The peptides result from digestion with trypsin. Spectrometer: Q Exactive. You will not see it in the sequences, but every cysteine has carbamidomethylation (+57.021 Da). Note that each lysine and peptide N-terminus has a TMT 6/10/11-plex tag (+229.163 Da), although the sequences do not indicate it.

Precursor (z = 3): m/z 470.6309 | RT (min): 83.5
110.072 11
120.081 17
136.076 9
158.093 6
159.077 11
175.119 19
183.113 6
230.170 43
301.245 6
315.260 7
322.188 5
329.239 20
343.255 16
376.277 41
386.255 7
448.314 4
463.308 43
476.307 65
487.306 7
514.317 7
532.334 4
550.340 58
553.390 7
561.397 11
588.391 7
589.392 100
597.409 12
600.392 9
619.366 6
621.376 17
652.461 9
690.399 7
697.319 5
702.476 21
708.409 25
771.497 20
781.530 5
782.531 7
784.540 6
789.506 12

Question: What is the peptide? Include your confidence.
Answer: VFLISASSK (confidence 99%)

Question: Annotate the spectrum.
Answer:
  120.081 Imm-F
  159.077 internal SA
  230.170 tag ion
  301.245 a_1
  329.239 b_1
  376.277 y_1
  448.314 a_2
  463.308 y_2
  476.307 b_2
  532.334 y_3-18
  550.340 y_3
  561.397 a_3
  589.392 b_3
  621.376 y_4
  690.399 y_5-18
  702.476 b_4
  708.409 y_5
  771.497 b_5-18
  789.506 b_5